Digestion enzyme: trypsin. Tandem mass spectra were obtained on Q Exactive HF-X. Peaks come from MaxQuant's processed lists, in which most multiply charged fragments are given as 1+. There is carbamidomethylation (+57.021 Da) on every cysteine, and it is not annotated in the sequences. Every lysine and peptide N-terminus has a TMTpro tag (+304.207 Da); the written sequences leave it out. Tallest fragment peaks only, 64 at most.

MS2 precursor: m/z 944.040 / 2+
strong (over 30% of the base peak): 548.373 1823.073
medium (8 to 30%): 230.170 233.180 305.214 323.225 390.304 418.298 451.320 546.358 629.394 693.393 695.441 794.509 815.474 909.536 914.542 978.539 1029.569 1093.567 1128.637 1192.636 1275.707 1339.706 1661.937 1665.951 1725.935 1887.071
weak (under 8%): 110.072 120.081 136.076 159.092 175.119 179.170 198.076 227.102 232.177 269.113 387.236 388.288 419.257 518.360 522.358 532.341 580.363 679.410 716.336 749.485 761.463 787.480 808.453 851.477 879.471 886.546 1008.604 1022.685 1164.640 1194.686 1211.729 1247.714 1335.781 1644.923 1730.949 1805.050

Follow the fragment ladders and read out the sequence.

The precursor appears at m/z 944.040 with charge 2+; its neutral mass is 1886.065 Da.

y series read C-terminus first; origin at water plus a proton (19.018):
y1 451.320: +432.302 = K(+304.21)
y2 548.373: +97.053 = P
y3 695.441: +147.068 = F
y4 794.509: +99.068 = V
y5 909.536: +115.027 = D
y6 1008.604: +99.068 = V
y7 1194.686: +186.082 = W
Intact peptide (MH+) less the final y ion: 692.39 = a gap that this step does not resolve

b ions read from the N-terminal end; the starting point is a proton (1.007):
b1 418.298: +417.291 = L/I with the terminal +304.21
b2 546.358: +128.060 = Q
b3 693.393: +147.035 = M(+15.99)
b4 879.471: +186.078 = W
b5 978.539: +99.068 = V
b6 1093.567: +115.028 = D
b7 1192.636: +99.069 = V
b8 1339.706: +147.070 = F
Whole peptide (MH+, less water) minus the last b ion: 529.36 = a gap, perhaps K(+304.21) + P

The match is LQM[Oxidation]WVDVFPK (calculated mass 1886.062 Da). Caveat: nothing in these steps tells L from I.

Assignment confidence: 99%
Fragment annotation: 548.373 = y2, 1887.071 = precursor, 418.298 = b1, 451.320 = y1, 695.441 = y3, 546.358 = b2, 1029.569 = b6-CH4SO, 1275.707 = b8-CH4SO, 1128.637 = b7-CH4SO, 1093.567 = b6, 305.214 = tag ion, 794.509 = y4, 1192.636 = b7, 909.536 = y5, 629.394 = b3-CH4SO, 914.542 = b5-CH4SO, 390.304 = a1, 1339.706 = b8, 693.393 = b3, 815.474 = b4-CH4SO, 978.539 = b5, 879.471 = b4, 1008.604 = y6, 120.081 = imm F, 1194.686 = y7, 851.477 = a4, 159.092 = imm W, 518.360 = a2, 1164.640 = a7